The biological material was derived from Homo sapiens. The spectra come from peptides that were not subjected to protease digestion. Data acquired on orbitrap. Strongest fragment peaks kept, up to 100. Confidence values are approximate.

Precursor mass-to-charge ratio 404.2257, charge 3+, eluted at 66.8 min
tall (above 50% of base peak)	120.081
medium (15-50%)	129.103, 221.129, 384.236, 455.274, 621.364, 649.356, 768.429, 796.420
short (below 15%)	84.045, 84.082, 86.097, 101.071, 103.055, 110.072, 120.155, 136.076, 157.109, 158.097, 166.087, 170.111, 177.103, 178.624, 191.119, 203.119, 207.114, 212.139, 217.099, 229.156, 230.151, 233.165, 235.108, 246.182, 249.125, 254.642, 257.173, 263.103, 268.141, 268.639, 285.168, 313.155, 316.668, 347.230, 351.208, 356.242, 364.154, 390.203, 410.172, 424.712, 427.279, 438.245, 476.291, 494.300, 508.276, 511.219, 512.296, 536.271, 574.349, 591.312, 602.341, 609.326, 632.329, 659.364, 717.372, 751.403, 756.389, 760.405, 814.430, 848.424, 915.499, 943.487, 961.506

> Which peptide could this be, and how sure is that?
RQVAFDFTKV (99%)

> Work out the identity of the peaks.
120.08 imm F; 221.13 internal-FT-CO; 455.27 b4; 384.24 b3; 285.17 b2; 427.28 a4; 356.24 a3; 230.15 internal-TK; 246.18 y2; 347.23 y3; 609.33 y5; 263.10 internal-FD; 84.08 imm K-NH3; 494.30 y4; 235.11 internal-FD-CO; 84.05 imm Q-NH3; 717.37 b6; 101.07 imm Q; 249.13 internal-FT; 756.39 y6; 602.34 b5; 212.14 internal-TK-H2O; 574.35 a5; 257.17 a2; 591.31 y5-H2O; 364.15 internal-DFT; 268.14 b2-NH3; 229.16 y2-NH3; 476.29 y4-H2O; 438.25 b4-NH3; 511.22 internal-FDFT; 410.17 internal-FDF

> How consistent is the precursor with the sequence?
theoretical_mz=404.2241; error=+3.8 ppm.

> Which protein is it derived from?
Phosphatidylinositol-binding clathrin assembly protein (PICALM, Q13492), residues 139 to 148.

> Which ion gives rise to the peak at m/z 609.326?
Assignment for m/z 609.326: y5, i.e. the last 5 residues (DFTKV), charge 1+.